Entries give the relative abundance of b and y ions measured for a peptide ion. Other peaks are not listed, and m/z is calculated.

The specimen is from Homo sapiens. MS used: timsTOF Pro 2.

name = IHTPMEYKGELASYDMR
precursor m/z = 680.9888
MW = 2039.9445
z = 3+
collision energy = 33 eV
Peak m/z | Int. | Annotation
251.150 | 139 | b2
306.159 | 860 | y2
352.198 | 527 | b3
421.186 | 999 | y3
580.291 | 291 | b5
584.250 | 458 | y4
585.285 | 291 | y10^2
650.324 | 319 | b11^2
666.816 | 763 | y11^2
671.282 | 541 | y5
731.338 | 527 | y12^2
742.319 | 278 | y6
845.384 | 375 | y14^2
855.403 | 611 | y7
872.397 | 180 | b7
895.908 | 611 | y15^2
984.445 | 139 | y8
1041.467 | 500 | y9
1169.562 | 736 | y10

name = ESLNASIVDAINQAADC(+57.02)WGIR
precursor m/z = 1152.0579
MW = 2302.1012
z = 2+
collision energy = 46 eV
Peak m/z | Int. | Annotation
330.166 | 306 | b3
345.224 | 613 | y3
444.209 | 666 | b4
515.246 | 906 | b5
531.304 | 786 | y4
602.278 | 133 | b6
691.334 | 972 | y5
715.362 | 373 | b7
806.361 | 146 | y6
814.430 | 373 | b8
877.398 | 999 | y7
929.457 | 693 | b9
948.436 | 133 | y8
1000.495 | 386 | b10
1076.494 | 133 | y9
1113.579 | 306 | b11
1190.537 | 599 | y10
1227.622 | 146 | b12
1303.621 | 813 | y11
1355.680 | 133 | b13
1374.658 | 293 | y12
1489.685 | 133 | y13
1497.754 | 160 | b15
1588.754 | 160 | y14

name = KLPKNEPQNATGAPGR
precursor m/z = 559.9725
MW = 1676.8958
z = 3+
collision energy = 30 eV
Peak m/z | Int. | Annotation
242.186 | 196 | b2
329.193 | 93 | y3
339.239 | 233 | b3
400.230 | 355 | y4
457.252 | 999 | y5
467.334 | 401 | b4
468.269 | 271 | b8^2
558.299 | 467 | y6
560.809 | 738 | b10^2
629.337 | 252 | y7
670.339 | 504 | y13^2
718.866 | 541 | y14^2
743.379 | 439 | y8
775.408 | 392 | y15^2
968.491 | 532 | y10
1097.533 | 93 | y11

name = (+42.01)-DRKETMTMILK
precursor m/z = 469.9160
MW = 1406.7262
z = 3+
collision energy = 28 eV
Peak m/z | Int. | Annotation
260.197 | 317 | y2
314.146 | 141 | b2
442.241 | 270 | b3
452.713 | 235 | b7^2
803.372 | 212 | b6
904.419 | 999 | b7
1035.460 | 276 | b8
1148.544 | 306 | b9

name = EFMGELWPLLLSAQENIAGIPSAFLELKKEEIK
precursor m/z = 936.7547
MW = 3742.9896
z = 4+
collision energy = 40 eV
Peak m/z | Int. | Annotation
277.118 | 479 | b2
389.239 | 219 | y3
408.159 | 520 | b3
508.803 | 312 | y8^2
518.282 | 239 | y4
594.223 | 104 | b5
638.879 | 239 | y10^2
646.377 | 229 | y5
707.307 | 208 | b6
766.440 | 520 | y13^2
822.982 | 229 | y14^2
851.493 | 104 | y15^2
887.011 | 999 | y16^2
893.386 | 229 | b7
943.554 | 219 | y17^2
1000.575 | 406 | y18^2
1016.599 | 479 | y8
1065.096 | 708 | y19^2
1103.523 | 229 | b9
1129.126 | 125 | y20^2
1164.644 | 281 | y21^2
1208.160 | 468 | y22^2
1216.607 | 458 | b10
1264.702 | 270 | y23^2
1276.751 | 250 | y10
1321.244 | 239 | y24^2
1416.723 | 104 | b12
1426.313 | 250 | y26^2
1531.873 | 125 | y13
1613.865 | 291 | b29^2

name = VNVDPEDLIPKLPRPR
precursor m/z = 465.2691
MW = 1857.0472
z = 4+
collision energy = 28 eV
Peak m/z | Int. | Annotation
319.708 | 307 | y5^2
383.756 | 386 | y6^2
432.282 | 999 | y7^2
488.824 | 647 | y8^2
667.401 | 999 | y11^2
715.928 | 227 | y12^2
1204.752 | 284 | y10

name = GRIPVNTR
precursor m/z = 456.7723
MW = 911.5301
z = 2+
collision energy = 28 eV
Peak m/z | Int. | Annotation
214.130 | 999 | b2
327.214 | 703 | b3
523.335 | 183 | b5
586.331 | 619 | y5
637.378 | 281 | b6
699.415 | 689 | y6
738.426 | 380 | b7

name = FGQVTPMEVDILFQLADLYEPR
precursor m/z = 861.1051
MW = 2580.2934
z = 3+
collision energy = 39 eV
Peak m/z | Int. | Annotation
205.097 | 123 | b2
272.172 | 382 | y2
333.156 | 419 | b3
401.214 | 284 | y3
432.224 | 579 | b4
533.272 | 654 | b5
564.278 | 962 | y4
630.325 | 999 | b6
677.362 | 123 | y5
682.864 | 370 | y11^2
761.365 | 296 | b7
792.389 | 345 | y6
863.426 | 962 | y7
976.495 | 296 | y16^2
976.510 | 123 | y8
1104.503 | 123 | b10
1104.568 | 358 | y9
1217.587 | 617 | b11
1217.620 | 345 | y21^2
1251.637 | 851 | y10
1330.671 | 123 | b12

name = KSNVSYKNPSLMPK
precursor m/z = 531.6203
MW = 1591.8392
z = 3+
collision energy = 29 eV
Peak m/z | Int. | Annotation
244.166 | 999 | y2
336.691 | 520 | y6^2
375.206 | 671 | y3
429.246 | 301 | b4
461.243 | 287 | b8^2
488.290 | 438 | y4
516.278 | 329 | b5
553.285 | 671 | b10^2
575.322 | 383 | y5
582.808 | 876 | y10^2
632.342 | 588 | y11^2
672.375 | 739 | y6
679.341 | 944 | b6
732.879 | 205 | y13^2
807.436 | 356 | b7
1164.608 | 342 | y10